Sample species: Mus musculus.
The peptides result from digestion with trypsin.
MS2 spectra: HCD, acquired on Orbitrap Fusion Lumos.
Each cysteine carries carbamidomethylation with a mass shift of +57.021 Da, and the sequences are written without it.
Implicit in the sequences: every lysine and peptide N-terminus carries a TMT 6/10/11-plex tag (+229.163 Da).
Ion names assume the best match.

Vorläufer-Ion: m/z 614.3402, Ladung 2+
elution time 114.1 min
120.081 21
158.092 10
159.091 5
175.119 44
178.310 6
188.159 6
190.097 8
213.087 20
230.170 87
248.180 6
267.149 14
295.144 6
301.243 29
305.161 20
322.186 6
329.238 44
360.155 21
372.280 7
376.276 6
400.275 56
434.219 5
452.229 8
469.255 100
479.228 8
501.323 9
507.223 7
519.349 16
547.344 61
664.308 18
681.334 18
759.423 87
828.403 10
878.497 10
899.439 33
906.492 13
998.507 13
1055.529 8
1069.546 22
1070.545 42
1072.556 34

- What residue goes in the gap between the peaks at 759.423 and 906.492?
  Peak-to-peak difference 147.069; matches phenylalanine (F), residue mass 147.068.

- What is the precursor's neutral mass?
  First m/z − 1.00728, then × 2: 1226.666 Da.

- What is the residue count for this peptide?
  8 residues in total.

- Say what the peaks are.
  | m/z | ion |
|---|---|
| 175.119 | y1+ +R |
| 322.186 | y2+ +F |
| 469.255 | y3+ +F |
| 681.334 | y5+ +PD |
| 828.403 | y6+ +F |
| 899.439 | y7+ +A |
| 329.238 | b1+ +V |
| 400.275 | b2+ +A |
| 547.344 | b3+ +F |
| 759.423 | b5+ +PD |
| 906.492 | b6+ +F |
| 158.092 | y1-NH3+ |
| 305.161 | y2-NH3+ |
| 452.229 | y3-NH3+ |
| 664.308 | y5-NH3+ |
| 301.243 | a1+ |
| 372.280 | a2+ |
| 519.349 | a3+ |
| 878.497 | a6+ |
| 213.087 | internal-PD |
| 267.149 | internal-FF-CO |
| 295.144 | internal-FF |
| 360.155 | internal-FPD |
| 507.223 | internal-FPDF |
| 120.081 | immonium F |
| 230.170 | tag ion |

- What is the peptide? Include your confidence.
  {"VAFPDFFR": 0.99}

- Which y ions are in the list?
  y1, y2, y3, y5, y6 and y7.

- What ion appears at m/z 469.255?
  The peak at m/z 469.255 comes from y3+, that is, the last 3 residues (FFR), charge 1+.

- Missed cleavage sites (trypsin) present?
  There are none.

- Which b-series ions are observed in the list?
  b1, b2, b3, b5 and b6.